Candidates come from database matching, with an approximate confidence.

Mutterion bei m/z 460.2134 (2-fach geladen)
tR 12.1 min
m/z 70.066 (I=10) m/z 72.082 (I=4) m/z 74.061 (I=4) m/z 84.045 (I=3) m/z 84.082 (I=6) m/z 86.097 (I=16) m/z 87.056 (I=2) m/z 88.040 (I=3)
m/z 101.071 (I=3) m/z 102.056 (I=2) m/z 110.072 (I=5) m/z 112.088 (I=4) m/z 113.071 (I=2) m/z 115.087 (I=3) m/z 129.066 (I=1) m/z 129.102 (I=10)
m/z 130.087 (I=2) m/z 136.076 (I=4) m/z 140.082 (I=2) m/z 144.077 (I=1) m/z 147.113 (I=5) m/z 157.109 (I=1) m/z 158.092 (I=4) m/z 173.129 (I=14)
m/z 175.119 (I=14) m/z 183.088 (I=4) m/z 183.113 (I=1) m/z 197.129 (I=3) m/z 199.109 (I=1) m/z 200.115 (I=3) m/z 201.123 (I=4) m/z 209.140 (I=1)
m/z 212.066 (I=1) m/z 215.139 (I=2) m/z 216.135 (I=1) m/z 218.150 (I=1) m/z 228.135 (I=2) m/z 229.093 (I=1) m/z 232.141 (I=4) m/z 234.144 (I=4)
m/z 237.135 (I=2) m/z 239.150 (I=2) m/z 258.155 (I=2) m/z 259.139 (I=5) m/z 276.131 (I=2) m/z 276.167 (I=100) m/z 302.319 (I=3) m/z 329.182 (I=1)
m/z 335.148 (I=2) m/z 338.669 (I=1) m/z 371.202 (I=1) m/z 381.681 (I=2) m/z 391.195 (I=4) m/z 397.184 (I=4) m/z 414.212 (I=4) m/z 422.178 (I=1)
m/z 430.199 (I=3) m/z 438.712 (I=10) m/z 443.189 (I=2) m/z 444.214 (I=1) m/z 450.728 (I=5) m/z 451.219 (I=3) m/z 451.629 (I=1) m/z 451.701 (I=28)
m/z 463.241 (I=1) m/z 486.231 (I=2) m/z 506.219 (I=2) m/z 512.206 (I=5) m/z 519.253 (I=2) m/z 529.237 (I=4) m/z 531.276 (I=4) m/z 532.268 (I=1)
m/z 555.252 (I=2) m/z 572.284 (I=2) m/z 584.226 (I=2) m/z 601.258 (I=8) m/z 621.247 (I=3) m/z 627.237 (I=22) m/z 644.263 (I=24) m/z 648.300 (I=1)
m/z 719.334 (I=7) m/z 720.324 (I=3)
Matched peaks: y1 (175.119), y2 (276.167), y3 (391.195), y4 (506.219), b2 (129.066), b4 (414.212), b5 (529.237), b6 (644.263), y1-H2O (157.109), y1-NH3 (158.092), y2-H2O (258.155), y2-NH3 (259.139), b4-NH3 (397.184), b5-NH3 (512.206), b6-NH3 (627.237), a2 (101.071), parent-NH3 2+ (451.701), imm(T) (74.061), imm(E-H2O) (84.045), imm(D) (88.040), imm(E) (102.056), imm(R-NH3) (112.088)
Candidate sequences: {"AGREDDTR": "99%"}
Chemical formula: C34H58N14O16
Protein's organism: Giardia duodenalis
Neutral mass: 918.412 Da
Stretches of unproven order: A1-G2, R3-E4

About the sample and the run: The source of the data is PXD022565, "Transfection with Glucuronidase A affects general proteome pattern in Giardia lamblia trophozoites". Sampled organism(s): Giardia duodenalis assemblage B. Recorded for this sample: strain: WBC6; material: trophozoites; genotype: wild type (untransfected); medium: modified TYI-S-33. Cleaved with trypsin. Acquisition: HCD on Q Exactive HF.